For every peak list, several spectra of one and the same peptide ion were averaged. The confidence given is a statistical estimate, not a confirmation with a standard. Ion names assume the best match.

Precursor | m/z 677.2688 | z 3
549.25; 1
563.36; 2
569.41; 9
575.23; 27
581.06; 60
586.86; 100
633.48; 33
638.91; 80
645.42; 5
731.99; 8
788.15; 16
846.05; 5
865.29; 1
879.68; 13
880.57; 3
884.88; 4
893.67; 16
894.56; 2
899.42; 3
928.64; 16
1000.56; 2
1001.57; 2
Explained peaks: y5 569.41; y9 1000.56; y15²⁺ 884.88; y16²⁺ +S 928.64; b14²⁺ 788.15; y16-H3PO4²⁺ 879.68; y16-H3PO4³⁺ 586.86; b17-H3PO4²⁺ 893.67
Matches:
#1 SSSNNT[Phospho]NNMTSNEIGDHK, very low, 30%
#2 SSS[Phospho]NNTNNMTSNEIGDHK, very low, 25%
#3 SS[Phospho]SNNTNNMTSNEIGDHK, very low, 10%
#4 S[Phospho]SSNNTNNMTSNEIGDHK, very low, 10%
Positional isomers that this scan does not fully resolve.

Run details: The specimen is from Plasmodium falciparum. Note that fragmentation was by CID. Fragment m/z values are accurate only to about 0.5.